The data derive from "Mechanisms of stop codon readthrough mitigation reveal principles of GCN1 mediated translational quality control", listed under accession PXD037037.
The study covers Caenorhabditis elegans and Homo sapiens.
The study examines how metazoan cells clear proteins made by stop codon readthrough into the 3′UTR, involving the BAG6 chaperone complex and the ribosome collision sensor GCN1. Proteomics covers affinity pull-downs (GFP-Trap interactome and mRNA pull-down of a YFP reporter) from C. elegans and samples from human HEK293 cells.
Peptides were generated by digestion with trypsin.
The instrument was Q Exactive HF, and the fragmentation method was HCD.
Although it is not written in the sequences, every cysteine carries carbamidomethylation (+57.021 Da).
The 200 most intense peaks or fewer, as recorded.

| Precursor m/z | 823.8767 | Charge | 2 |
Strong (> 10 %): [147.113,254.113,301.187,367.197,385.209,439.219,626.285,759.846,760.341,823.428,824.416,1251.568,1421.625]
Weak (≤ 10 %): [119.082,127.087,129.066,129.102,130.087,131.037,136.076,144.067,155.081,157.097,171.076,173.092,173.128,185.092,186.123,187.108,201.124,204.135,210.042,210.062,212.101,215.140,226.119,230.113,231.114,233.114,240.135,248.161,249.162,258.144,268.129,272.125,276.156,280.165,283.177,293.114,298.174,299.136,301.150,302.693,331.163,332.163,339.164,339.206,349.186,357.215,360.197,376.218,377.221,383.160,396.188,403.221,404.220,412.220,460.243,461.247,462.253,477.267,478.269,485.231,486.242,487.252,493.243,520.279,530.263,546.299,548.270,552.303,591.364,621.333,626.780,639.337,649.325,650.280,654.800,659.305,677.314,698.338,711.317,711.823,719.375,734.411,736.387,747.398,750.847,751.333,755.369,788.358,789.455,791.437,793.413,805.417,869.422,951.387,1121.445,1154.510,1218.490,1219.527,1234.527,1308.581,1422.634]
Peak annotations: 147.11 is y_1+ +K, 204.14 is y_2+ +G, 301.19 is y_3+ +P, 487.25 is y_5+ +GE, 755.37 is y_8+ +GPN, 869.42 is y_9+ +N, 1154.51 is y_12+ +P(ox)GD, 1251.57 is y_13+ +P, 626.29 is y_13++, 1308.58 is y_14+ +G, 654.80 is y_14++, 1421.63 is y_15+ +P(ox), 711.32 is y_15++, 759.85 is y_16++ +P, 788.36 is y_17++ +G, 129.07 is b_2+ +AG, 226.12 is b_3+ +P, 339.16 is b_4+ +P(ox), 396.19 is b_5+ +G, 493.24 is b_6+ +P, 129.10 is y_1-H2O+, 130.09 is y_1-NH3+, 186.12 is y_2-H2O+, 187.11 is y_2-NH3+, 283.18 is y_3-H2O+, 412.22 is y_4-H2O+, 1234.53 is y_13-NH3+, 750.85 is y_16-H2O++, 751.33 is y_16-NH3++, 127.09 is internal-GP-CO, 155.08 is internal-GP, 171.08 is internal-P(ox)G, 268.13 is internal-GPP(ox), 383.16 is internal-PP(ox)GD, 711.82 is y_15++ 13C, 760.34 is y_16++ 13C, 1422.63 is y_15+ 13C
Candidate sequences: {"AGPP(ox)GPP(ox)GDNGPNGEPGK": "moderate"}